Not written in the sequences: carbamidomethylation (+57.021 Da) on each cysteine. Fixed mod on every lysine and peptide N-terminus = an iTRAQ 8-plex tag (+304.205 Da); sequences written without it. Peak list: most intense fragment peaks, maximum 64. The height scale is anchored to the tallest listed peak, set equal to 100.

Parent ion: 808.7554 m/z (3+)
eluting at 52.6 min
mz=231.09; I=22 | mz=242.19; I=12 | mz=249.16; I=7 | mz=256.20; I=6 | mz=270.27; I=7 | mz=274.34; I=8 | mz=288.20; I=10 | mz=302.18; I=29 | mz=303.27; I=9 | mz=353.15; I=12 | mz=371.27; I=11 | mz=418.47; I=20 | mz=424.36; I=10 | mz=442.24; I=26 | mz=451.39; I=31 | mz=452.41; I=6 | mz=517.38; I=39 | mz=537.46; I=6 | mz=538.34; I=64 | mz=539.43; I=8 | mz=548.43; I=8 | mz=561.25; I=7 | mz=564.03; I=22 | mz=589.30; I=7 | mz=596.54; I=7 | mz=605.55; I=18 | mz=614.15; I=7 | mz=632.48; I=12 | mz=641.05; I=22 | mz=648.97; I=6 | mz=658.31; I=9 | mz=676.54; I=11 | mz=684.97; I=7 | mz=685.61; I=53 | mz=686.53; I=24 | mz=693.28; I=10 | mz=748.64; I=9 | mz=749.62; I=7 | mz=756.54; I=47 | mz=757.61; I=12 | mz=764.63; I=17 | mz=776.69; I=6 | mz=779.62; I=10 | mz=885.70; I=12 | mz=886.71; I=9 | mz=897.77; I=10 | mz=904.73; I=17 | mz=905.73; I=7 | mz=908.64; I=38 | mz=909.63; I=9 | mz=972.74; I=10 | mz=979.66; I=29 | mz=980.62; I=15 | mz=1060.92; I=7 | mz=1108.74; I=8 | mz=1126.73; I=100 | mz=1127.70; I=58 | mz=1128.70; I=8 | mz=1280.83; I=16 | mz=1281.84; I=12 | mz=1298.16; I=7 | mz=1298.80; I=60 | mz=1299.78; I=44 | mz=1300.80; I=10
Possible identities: {"LVDFEAM[+15.9949]TAPGSEAFSK": "99%"}
Elemental formula: C94[13C]14H170N24[15N]2O34S
Calculated monoisotopic mass: 2423.2504 Da
Intensity explained: 59%
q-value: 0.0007
Protein: Tetratricopeptide repeat domain 13 (Ttc13, A0A8I5YBY2)
Position in protein: 751-767
Precursor neutral mass: 2423.244 Da
Ion assignments: b1 = 418.47, y1 = 451.39, y1 M+1 = 452.41, b2 = 517.38, y2 = 538.34, y2 M+1 = 539.43, y8^2+ = 564.03, b8-18^2+ = 605.55, b3 = 632.48, b9-18^2+ or y10-18^2+ = 641.05, y3 = 685.61, y3 M+1 = 686.53, y4 = 756.54, y4 M+1 = 757.61, b4 = 779.62, y5 = 885.70, y5 M+1 = 886.71, b5 = 908.64, b5 M+1 = 909.63, y6 = 972.74, b6 = 979.66, b6 M+1 = 980.62, y8-18 or b7-18 = 1108.74, y8 or b7 = 1126.73, y10-18 or b9-18 = 1280.83, y10 or b9 = 1298.80

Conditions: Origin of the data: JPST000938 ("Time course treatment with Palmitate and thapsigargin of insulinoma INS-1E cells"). organism=Rattus rattus. Recorded for this sample: material: INS-1E insulinoma cells; strain: INS-1E. Enzyme: trypsin. The instrument was LTQ Orbitrap Velos, and the fragmentation method was CID. Low-resolution MS/MS; allow 0.5 m/z on fragment masses.